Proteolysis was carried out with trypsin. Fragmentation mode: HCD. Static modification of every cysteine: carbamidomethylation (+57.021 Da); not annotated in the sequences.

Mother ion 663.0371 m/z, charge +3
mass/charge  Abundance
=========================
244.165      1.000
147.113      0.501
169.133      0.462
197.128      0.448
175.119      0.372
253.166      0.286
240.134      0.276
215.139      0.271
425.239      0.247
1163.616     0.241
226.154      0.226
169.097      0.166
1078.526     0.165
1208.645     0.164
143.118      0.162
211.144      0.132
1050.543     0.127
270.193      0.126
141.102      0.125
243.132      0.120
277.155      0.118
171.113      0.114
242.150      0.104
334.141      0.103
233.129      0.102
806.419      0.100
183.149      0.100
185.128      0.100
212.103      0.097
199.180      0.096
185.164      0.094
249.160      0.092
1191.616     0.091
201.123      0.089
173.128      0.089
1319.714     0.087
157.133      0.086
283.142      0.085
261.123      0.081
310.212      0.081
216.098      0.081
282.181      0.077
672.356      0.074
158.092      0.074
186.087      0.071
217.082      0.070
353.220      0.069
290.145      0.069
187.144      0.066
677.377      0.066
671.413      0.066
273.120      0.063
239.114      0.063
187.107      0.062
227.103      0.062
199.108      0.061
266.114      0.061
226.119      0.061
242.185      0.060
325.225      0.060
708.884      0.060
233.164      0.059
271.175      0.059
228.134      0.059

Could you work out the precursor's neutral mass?
Using (m/z − 1.00728) × 3, the mass is 1986.089 Da.

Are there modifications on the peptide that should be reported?
No modification to report.

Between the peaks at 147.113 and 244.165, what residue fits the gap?
The observed gap, 97.052, agrees with the residue mass of proline (P), 97.053.

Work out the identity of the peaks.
{"y1+ +K": 147.113, "y2+ +P": 244.165, "b2+ +LR": 270.193, "b5+ +PYF": 677.377, "b6+ +E": 806.419, "b9+ +SGQ": 1078.526, "b10+ +L": 1191.616, "b11+ +K": 1319.714, "b12++ +P": 708.884, "y2-H2O+": 226.154, "b2-NH3+": 253.166, "b3-H2O++": 175.119, "a9+": 1050.543, "a10+": 1163.616, "internal-SGQ": 273.120, "internal-PVL": 310.212, "internal-KPV": 325.225, "internal-PVLD": 425.239}

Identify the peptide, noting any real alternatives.
LRPYFESGQLKPVLDPK
Estimated confidence: confident, 99%
Next best: none in contention

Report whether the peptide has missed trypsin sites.
Count: 0.

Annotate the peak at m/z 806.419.
The signal at m/z 806.419 corresponds to b6+, namely the first 6 residues (LRPYFE), charge 1+.